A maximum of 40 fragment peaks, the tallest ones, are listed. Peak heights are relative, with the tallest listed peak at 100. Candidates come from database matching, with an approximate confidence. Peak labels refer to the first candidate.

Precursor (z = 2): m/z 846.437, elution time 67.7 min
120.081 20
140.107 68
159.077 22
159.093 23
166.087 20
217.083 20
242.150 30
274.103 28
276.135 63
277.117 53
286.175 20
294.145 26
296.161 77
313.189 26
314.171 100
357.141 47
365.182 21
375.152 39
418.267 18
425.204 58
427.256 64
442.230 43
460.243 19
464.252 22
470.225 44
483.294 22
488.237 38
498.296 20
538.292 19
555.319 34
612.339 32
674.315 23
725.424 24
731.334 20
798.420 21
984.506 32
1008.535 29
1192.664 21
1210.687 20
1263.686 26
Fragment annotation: 120.08 is immonium F, 159.08 is b2+, 159.09 is immonium W, 166.09 is y1+, 274.10 is b3+, 276.14 is y2-H2O+, 277.12 is y2-NH3+, 294.15 is y2+, 357.14 is b4-H2O+, 375.15 is b4+, 427.26 is internal K[Propionyl]EL, 442.23 is internal QK[Propionyl]E, 460.24 is a5+, 470.23 is b5-H2O+, 483.29 is internal GIQK[Propionyl], 488.24 is b5+, 555.32 is internal IQK[Propionyl]E, 674.32 is b6+, 731.33 is b7+
Suggested sequence: SADTLWGIQK[Propionyl]ELQF (very likely)
Formula: C78H118N18O24; Theoretical neutral mass: 1690.8566 Da; Share of listed intensity explained: 48%; Cleavages seen: 8 of 13; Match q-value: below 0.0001; Measured neutral mass: 1690.859 Da

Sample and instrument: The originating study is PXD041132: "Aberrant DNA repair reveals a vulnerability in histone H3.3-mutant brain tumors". The material is from Homo sapiens. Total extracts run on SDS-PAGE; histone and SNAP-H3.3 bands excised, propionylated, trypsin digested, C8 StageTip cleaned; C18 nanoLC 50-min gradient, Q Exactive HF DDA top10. Experimental condition: strain: U2OS; material: cells (histone gel bands from total extract). Digestion of the proteins employed trypsin. Spectra were acquired by HCD fragmentation; the instrument was Q Exactive HF.